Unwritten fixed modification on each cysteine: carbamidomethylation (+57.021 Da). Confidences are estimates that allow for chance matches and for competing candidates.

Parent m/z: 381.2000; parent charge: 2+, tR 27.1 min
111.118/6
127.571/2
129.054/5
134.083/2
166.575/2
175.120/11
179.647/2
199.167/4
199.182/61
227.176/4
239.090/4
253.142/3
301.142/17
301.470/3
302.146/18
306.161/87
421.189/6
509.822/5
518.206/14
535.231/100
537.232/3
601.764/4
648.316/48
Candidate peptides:
1. LLNDMR 80%
2. IINDMR 10%
Mass alone cannot separate the I and L versions.
Peak labels (first sequence): {"175.120": "y1", "199.182": "a2", "227.176": "b2", "306.161": "y2", "421.189": "y3", "518.206": "y4-NH3", "535.231": "y4", "648.316": "y5"}

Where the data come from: Species of origin: Homo sapiens. The sample was digested using trypsin. Ion dissociation was performed by HCD.